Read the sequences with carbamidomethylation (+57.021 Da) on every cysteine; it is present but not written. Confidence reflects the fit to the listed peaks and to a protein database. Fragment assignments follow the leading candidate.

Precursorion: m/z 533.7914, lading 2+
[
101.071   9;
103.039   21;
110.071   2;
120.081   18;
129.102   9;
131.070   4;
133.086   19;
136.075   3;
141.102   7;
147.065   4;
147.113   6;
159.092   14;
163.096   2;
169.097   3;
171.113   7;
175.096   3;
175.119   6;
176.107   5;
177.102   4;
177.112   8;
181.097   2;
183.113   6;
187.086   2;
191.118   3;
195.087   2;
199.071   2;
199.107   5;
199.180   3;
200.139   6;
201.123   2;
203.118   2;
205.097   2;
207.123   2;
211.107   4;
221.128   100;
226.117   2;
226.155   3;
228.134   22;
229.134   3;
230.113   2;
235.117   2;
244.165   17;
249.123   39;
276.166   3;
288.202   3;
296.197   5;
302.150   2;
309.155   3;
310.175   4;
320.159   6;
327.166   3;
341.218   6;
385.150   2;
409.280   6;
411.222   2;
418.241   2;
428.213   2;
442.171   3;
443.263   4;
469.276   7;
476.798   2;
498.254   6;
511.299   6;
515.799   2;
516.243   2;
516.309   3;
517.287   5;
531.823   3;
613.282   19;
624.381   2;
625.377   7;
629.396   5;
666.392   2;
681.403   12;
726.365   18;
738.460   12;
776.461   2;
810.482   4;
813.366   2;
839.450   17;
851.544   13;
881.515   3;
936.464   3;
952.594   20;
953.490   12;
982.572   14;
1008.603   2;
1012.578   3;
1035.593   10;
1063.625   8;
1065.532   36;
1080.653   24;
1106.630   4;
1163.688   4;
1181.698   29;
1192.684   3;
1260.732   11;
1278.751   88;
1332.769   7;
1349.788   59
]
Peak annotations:
147.11,y(1)
310.18,y(2)
411.22,y(3)
498.25,y(4)
613.28,y(5)
726.37,y(6)
839.45,y(7)
953.49,y(8)
228.13,b(2)
341.22,b(3)
129.10,y(1)-H2O
936.46,y(8)-NH3
211.11,b(2)-NH3
200.14,a(2)
136.08,immonium Y
Top candidate: LNLIN[Deamidated]STYK (confidence 0.90)
Modifications: deamidation on N5; Matched intensity: 15%; Observed mass: 1065.568 Da; Residues whose order the peaks leave open: none

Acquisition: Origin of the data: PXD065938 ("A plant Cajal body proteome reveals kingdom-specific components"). Species sampled: Nicotiana benthamiana. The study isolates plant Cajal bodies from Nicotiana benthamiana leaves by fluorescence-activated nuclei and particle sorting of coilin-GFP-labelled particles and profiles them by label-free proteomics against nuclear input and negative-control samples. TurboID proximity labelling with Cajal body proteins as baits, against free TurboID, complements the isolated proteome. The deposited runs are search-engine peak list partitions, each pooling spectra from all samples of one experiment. Sample details: material: leaf nuclear fractions and isolated Cajal bodies; extract: fluorescence-activated sorted nuclei and particles, crosslink reversed; method: label-free, Orbitrap Exploris 480, top20 HCD; pooled peak list. Protease used: trypsin. Multiply charged fragments may be listed at their singly charged m/z, since the data were charge-deconvoluted.